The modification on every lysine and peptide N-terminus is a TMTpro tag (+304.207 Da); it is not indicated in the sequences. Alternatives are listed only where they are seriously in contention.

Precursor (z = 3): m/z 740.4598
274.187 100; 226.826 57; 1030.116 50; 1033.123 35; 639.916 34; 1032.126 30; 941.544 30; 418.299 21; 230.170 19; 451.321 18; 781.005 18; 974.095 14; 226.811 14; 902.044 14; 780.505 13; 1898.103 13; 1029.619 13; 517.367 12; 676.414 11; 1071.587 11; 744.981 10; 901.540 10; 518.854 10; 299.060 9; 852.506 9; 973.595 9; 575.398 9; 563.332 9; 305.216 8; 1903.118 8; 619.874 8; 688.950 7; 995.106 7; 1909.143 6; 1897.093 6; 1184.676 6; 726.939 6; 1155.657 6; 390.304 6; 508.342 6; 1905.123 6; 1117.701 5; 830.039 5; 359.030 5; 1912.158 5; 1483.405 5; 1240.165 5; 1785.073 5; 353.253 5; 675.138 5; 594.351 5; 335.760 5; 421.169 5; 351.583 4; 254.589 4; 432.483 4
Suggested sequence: LVSKLEPLAVTADVR (confidence 99%)
Modifications: only the fixed ones | Formula: C88[13C]14H177N21[15N]4O28 | Error: +1.3 ppm | Share of listed intensity explained: 43% | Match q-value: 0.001 | From protein: histidine kinase (asgA, Q6MI65) | Position in protein: 292-306 | Observed mass: 2218.358 Da
Ions assigned:
y2: 274.187
cleaved tag: 305.216
a1: 390.304
b1: 418.299
b2: 517.367
b4 2+: 518.854
b5 2+: 575.398
b6 2+: 639.916
b8 2+: 744.981
b9 2+: 780.505
b9 2+ iso1: 781.005
b10 2+: 830.039
y14 2+: 901.540
y14 2+ iso1: 902.044
y9: 941.544
b13 2+: 973.595
b13 2+ iso1: 974.095

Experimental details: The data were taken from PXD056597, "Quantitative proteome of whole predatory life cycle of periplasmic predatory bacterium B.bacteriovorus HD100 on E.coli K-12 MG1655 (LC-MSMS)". This one is from Bdellovibrio bacteriovorus HD100. The sample: strain: HD100 and K-12 MG1655; material: cell pellet; genotype: wild type; medium: Ca/HEPES buffer. Proteolysis was carried out with trypsin. The spectra were recorded on Orbitrap Fusion Lumos.